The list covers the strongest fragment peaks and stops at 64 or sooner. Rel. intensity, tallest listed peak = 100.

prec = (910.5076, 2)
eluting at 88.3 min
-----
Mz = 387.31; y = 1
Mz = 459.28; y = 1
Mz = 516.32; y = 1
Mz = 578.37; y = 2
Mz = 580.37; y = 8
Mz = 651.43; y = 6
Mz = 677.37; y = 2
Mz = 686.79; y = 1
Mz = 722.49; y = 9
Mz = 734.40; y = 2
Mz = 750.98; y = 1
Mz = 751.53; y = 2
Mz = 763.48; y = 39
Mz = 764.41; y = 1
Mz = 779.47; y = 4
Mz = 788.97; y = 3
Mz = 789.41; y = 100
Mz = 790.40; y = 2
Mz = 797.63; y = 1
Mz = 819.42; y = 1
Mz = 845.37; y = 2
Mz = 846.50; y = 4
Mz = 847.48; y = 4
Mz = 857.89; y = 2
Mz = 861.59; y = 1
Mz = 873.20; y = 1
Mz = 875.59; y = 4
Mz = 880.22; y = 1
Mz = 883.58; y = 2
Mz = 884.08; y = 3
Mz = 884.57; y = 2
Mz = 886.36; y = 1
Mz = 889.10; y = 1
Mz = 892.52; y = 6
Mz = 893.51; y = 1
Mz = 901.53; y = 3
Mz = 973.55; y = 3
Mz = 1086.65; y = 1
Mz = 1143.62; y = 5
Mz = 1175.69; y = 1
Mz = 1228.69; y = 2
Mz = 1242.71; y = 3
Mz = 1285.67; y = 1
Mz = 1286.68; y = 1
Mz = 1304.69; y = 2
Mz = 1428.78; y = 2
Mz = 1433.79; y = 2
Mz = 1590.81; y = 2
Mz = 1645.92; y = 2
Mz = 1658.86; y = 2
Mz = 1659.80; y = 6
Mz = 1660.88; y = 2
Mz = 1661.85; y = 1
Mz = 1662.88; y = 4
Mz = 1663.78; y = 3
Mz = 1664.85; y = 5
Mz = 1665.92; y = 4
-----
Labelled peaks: y3 (387.31), y4 (516.32), y9 (973.55), y11 (1143.62), y12 (1242.71), b3 (578.37), b4 (677.37), b6 (847.48), b10 (1175.69), b11 (1304.69), b12 (1433.79), b14 (1645.92), prec-H2O^2 (901.53)
Peptide: [TMTpro]-SGEVGLGTAVEEVLR (very likely)
Modifications: a TMTpro tag on the N-terminus; Elemental formula: C72[13C]7H135N19[15N]2O27; Precursor mass error: -0.3 ppm; Intensity explained: 11%; Bonds covered: 7 of 14; Residues whose order the peaks leave open: S1-E3, G5-L6, G7-V10, V13-L14

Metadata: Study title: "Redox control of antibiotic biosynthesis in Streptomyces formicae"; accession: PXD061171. Sample origin: Streptomyces formicae. Sample details: material: whole-cell biomass; medium: SFM agar; time: 5 days growth. Digestion: trypsin. Spectra from Orbitrap Eclipse, fragmentation method CID. Fragments were measured at unit resolution, so match them within 0.5 m/z.